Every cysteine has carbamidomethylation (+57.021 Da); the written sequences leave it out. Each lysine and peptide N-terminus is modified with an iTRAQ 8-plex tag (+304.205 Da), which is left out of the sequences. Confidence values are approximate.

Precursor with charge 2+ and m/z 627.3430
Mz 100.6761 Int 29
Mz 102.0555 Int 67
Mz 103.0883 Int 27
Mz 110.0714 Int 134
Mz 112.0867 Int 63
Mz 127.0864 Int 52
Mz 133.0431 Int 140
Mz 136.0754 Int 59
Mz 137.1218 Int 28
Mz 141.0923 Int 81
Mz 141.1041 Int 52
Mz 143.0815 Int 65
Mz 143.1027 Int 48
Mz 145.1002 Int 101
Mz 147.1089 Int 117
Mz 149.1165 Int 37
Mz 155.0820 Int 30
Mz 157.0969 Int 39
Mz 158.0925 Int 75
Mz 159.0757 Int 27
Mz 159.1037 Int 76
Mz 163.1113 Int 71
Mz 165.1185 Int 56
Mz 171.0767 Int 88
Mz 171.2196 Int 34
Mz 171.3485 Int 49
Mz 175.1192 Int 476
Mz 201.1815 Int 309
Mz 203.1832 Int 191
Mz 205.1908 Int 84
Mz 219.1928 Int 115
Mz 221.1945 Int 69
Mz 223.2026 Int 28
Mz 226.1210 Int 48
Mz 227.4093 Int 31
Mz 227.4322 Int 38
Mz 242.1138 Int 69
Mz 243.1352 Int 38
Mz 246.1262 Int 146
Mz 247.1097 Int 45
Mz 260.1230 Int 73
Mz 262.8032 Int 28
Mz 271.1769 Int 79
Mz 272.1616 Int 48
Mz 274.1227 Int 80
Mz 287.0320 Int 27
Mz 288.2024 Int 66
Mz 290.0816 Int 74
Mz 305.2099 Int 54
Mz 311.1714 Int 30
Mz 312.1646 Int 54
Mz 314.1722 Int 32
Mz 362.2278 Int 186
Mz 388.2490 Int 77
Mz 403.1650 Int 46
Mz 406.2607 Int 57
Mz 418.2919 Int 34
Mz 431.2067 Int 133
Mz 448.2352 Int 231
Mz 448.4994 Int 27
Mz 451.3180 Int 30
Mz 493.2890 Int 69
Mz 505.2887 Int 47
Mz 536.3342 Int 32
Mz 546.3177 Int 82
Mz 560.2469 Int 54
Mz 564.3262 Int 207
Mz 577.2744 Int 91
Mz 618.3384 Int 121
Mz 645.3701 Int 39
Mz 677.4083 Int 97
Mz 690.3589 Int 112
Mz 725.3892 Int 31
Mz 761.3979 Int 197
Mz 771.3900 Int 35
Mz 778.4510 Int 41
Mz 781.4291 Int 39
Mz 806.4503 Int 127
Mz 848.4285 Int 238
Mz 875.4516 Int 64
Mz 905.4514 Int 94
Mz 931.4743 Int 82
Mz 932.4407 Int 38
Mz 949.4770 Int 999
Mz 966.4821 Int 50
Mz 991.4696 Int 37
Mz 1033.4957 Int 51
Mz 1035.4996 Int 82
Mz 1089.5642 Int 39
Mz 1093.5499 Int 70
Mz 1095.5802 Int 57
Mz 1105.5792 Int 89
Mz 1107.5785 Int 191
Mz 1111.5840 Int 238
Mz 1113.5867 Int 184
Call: TSALECIR - near certain, 99%
Modified residues: only the fixed ones | Molecular formula: C45[13C]7H92N15[15N]O17S | Explained intensity: 34% | Backbone bonds with an ion: 7 of 7 | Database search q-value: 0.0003 | Observed mass: 1252.671 Da | Order not fixed by the main ion series: none
What each peak is: imm(E) 102.0555, imm(R-NH3) 112.0867, imm(C(cam)) 133.0431, y1-NH3 158.0925, y1 175.1192, y2-NH3 271.1769, internal SAL 272.1616, y2 288.2024, cleaved tag 305.2099, internal ALE 314.1722, internal LEC 403.1650, b1 406.2607, y3-NH3 431.2067, y3 448.2352, b2 493.2890, a3 536.3342, b3-H2O 546.3177, y4-NH3 560.2469, b3 564.3262, y4 577.2744, precursor-H2O(2+) 618.3384, b4 677.4083, y5 690.3589, y6 761.3979, b5 806.4503, y7 848.4285, b6 966.4821

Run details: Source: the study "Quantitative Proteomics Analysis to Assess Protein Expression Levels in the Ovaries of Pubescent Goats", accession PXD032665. Sample: Capra hircus. Conditions of this sample: strain: Anhui white goat; material: ovary; itraq mix: prepubertal and pubertal ovaries. The proteins were cleaved with trypsin. Spectrometer: Q Exactive HF.